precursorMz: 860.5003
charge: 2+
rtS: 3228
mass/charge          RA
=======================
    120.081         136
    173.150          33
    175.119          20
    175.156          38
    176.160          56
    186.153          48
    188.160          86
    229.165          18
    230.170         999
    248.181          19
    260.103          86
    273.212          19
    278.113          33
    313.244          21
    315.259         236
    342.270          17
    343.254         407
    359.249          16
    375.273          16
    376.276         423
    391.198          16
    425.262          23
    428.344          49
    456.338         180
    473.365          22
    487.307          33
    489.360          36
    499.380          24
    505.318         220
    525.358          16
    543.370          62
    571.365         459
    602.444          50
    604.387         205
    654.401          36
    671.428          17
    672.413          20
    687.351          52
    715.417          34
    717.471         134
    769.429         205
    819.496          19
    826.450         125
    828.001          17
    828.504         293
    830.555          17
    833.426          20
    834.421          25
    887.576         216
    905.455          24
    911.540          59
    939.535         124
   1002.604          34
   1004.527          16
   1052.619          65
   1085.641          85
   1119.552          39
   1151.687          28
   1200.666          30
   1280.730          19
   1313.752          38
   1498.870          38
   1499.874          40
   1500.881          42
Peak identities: 376.28: y1 | 505.32: y2 | 604.39: y3 | 717.47: y4 | 830.56: y5 | 887.58: y6 | 1002.60: y7 | 343.25: b1 | 456.34: b2 | 571.37: b3 | 833.43: b5 | 359.25: y1-NH3 | 487.31: y2-H2O | 1085.64: y8-CH4SO | 1200.67: y9-CH4SO | 1313.75: y10-CH4SO | 654.40: b4-CH4SO | 769.43: b5-CH4SO | 826.45: b6-CH4SO | 939.54: b7-CH4SO | 1052.62: b8-CH4SO | 1151.69: b9-CH4SO | 1280.73: b10-CH4SO | 315.26: a1 | 428.34: a2 | 543.37: a3 | 828.50: prec-CH4SO^2 | 230.17: whole tag
ID: [+229.1629]-LLDM[+15.9949]DGIIVEK[+229.1629]
Probability: 99%
Alternative assignments: nothing close
Theoretical neutral mass: 1718.9894 Da
Matched intensity: 79%
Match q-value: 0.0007
Protein's organism: Mus musculus
Observed mass: 1718.986 Da

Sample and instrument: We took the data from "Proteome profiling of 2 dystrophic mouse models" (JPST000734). The sample material stems from Mus musculus. Sample details: strain: C57BL/6 background; material: tibialis anterior muscle; health: mixed: healthy and Duchenne muscular dystrophy models; time: 16 weeks of age; multiplexed genotypes: wild type, mdx, mdx52 (3 mice each); fraction: IEF fraction 20. Protein cleavage by trypsin. Acquired on Q Exactive with HCD.